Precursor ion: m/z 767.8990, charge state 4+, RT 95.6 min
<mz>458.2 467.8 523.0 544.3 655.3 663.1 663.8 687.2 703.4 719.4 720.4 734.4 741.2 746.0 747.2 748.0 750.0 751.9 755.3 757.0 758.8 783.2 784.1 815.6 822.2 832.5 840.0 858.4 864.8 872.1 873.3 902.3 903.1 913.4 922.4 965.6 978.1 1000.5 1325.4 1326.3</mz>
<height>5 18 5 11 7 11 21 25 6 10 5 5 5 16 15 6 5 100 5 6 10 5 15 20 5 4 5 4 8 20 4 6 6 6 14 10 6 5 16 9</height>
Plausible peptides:
  (+229.16)-GPRPPTVPPPM(+15.99)QELPDLSHLTEEER selected as M+1, 90%
PTMs: a TMT 6/10/11-plex tag on the N-terminus and oxidation on M11; Explained intensity: 40%; Order taken from the database: G1-P5, T6-V7, P8-M11, P15-D16, H19-L20, T21-R25
Matched peaks: 663.1 -> y5; 913.4 -> y7 +HL; 1000.5 -> y8 +S; 1325.4 -> y11 +PDL; 663.8 -> y11++; 784.1 -> y13++ +EL; 734.4 -> b5; 467.8 -> b7++ +TV; 687.2 -> b11++; 815.6 -> b13++ +QE; 872.1 -> b14++ +L; 978.1 -> b16++ +PD; 544.3 -> y4-H2O; 1326.3 -> y11 M+1

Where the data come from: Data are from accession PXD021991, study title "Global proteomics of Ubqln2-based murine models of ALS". Species listed for the study: Homo sapiens and Mus musculus. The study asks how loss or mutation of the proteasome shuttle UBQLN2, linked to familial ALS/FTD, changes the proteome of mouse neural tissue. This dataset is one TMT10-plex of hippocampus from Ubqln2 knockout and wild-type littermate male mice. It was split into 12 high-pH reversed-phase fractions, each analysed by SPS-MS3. Digestion enzyme: trypsin. These are CID spectra. Fragment masses are of low resolution, good to about 0.5 m/z.